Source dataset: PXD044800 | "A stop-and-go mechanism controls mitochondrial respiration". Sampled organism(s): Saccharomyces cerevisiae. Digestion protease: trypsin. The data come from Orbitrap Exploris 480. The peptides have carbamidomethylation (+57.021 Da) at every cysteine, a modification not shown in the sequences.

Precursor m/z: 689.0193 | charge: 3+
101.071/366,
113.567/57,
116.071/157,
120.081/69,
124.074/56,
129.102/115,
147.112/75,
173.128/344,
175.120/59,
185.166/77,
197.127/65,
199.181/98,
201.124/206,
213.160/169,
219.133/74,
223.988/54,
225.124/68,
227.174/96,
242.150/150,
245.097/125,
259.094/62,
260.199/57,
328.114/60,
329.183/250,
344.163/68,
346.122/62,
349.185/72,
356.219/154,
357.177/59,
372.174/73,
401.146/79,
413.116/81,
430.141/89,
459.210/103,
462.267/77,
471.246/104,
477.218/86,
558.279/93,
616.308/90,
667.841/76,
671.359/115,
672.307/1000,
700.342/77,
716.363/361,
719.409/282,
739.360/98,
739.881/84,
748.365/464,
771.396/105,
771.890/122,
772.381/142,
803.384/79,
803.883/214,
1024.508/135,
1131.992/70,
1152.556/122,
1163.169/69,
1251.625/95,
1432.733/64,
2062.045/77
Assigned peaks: immonium Q 101.071 | a2 173.128 | y1 175.120 | b2 201.124 | b3 329.183 | int(PM[+15.9949]V) 344.163 | y3 349.185 | y4 462.267 | y12-64^2+ 716.363 | y6 719.409 | y12-18^2+ 739.360 | y12^2+ 748.365 | y13-18^2+ 803.384 | y13-17^2+ 803.883 | y8 1024.508 | y9 1152.556 | y10 1251.625
Call: SLQLQPM[+15.9949]VQSW[+31.9898]KEISSR
How sure: highly likely
Molecular formula: C88H145N25O30S
Calculated monoisotopic mass: 2064.0310 Da
Error: +2.5 ppm
Intensity explained: 41%
Cleavages seen: 10 of 16
Protein: MIOREX complex component 9 (MRX9, Q07349)
Observed mass: 2064.036 Da
Residues the ladder does not order: S1-L2, L4-Q5, P6-M7, S10-W11, K12-E13